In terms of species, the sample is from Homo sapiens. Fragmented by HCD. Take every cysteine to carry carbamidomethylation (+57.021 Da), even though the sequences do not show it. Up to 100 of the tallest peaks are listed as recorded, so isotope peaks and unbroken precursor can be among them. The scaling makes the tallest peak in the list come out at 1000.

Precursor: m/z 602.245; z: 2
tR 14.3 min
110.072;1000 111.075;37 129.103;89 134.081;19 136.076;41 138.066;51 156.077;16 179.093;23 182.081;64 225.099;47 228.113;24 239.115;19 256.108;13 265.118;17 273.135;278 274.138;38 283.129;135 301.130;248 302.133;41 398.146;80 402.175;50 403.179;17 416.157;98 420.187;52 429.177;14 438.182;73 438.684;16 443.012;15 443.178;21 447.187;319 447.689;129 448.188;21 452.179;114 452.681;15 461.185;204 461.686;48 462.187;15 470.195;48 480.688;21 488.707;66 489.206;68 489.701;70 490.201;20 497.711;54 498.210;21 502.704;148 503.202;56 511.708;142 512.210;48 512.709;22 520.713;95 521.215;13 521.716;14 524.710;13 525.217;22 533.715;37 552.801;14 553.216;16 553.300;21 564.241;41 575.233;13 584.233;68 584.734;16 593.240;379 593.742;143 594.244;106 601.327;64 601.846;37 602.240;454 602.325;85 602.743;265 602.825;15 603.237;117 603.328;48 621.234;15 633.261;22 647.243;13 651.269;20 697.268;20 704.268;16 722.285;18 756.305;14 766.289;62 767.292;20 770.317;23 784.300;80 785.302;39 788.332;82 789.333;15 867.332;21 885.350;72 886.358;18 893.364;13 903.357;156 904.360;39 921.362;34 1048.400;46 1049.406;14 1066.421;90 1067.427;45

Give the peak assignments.
182.081 y1 +Y
283.129 y2 +T
420.187 y3 +H
564.241 y5 +GS
651.269 y6 +S
788.332 y7 +H
903.357 y8 +N(deam)
452.179 y8(2+)
1066.421 y9 +Y
533.715 y9(2+)
301.130 b2 +HY
416.157 b3 +N(deam)
553.216 b4 +H
697.268 b6 +SG
784.300 b7 +S
921.362 b8 +H
461.185 b8(2+)
511.708 b9(2+) +T
265.118 y2-H2O
402.175 y3-H2O
489.206 y4-H2O
633.261 y6-H2O
770.317 y7-H2O
885.350 y8-H2O
443.178 y8-H2O(2+)
1048.400 y9-H2O
524.710 y9-H2O(2+)
398.146 b3-H2O
766.289 b7-H2O
502.704 b9-H2O(2+)
273.135 a2
525.217 a4
756.305 a7
893.364 a8
593.240 precursor-H2O(2+)
602.240 precursor(2+)
225.099 int. HS
239.115 int. HT
110.072 imm H
136.076 imm Y
111.075 imm H M+1
274.138 a2 M+1
302.133 b2 M+1
403.179 y3-H2O M+1
452.681 y8(2+) M+1
461.686 b8(2+) M+1
462.187 b8(2+) M+2
503.202 b9-H2O(2+) M+1
512.210 b9(2+) M+1
512.709 b9(2+) M+2
593.742 precursor-H2O(2+) M+1
594.244 precursor-H2O(2+) M+2
602.743 precursor(2+) M+1
767.292 b7-H2O M+1
785.302 b7 M+1
789.333 y7 M+1
886.358 y8-H2O M+1
904.360 y8 M+1
1049.406 y9-H2O M+1
1067.427 y9 M+1

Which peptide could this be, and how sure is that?
HYN(deam)HSGSHTY (0.99)

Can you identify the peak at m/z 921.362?
mz=921.362; ion=b8; description=the first 8 residues (HYNHSGSH), charge 1+

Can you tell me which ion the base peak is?
The peak at m/z 110.072 is assigned to imm H, which represents the immonium ion of histidine.

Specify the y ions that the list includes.
y1, y2, y3, y5, y6, y7, y8 and y9.

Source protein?
Major histocompatibility complex class I-related protein 1 (MR1, Q95460), residues 105 to 114.